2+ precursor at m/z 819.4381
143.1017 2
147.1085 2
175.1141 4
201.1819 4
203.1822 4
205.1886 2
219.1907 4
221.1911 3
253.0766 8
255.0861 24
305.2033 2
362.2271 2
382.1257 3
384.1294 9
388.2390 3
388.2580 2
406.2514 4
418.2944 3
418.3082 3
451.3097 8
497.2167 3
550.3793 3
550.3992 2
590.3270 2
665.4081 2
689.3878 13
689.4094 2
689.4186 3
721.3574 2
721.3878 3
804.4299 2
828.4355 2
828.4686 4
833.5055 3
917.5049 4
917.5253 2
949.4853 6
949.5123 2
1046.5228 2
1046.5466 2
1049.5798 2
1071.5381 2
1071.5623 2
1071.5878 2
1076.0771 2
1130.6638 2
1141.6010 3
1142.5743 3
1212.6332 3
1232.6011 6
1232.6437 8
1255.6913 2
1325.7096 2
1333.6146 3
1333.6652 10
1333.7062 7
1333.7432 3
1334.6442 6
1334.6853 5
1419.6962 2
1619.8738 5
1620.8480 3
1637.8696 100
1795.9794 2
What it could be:
#1 [iTRAQ8plex]-TWELDVGALSSR [0.90]
PTMs: an iTRAQ 8-plex tag on the N-terminus; Theoretical neutral mass: 1636.8727 Da; Error: -6.8 ppm; Cleavages seen: 6 of 11; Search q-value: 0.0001; Source protein: DUF7705 domain-containing protein (Ahy_A09g045151, A0A445BLP2); Residues: 429-440
Fragment assignments:
689.39,y7
1232.64,y11
949.49,b5
917.50,y9
721.39,b3
804.43,y8
590.33,y6
1046.55,y10

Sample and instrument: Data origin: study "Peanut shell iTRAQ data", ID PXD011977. The biological source of the sample is Arachis hypogaea. The sample: run type: fraction series; material: shell; extract: high-pH reversed-phase peptide fraction; itraq channels: mixed treatment conditions. The protease here was trypsin. Acquisition instrument: TripleTOF 5600.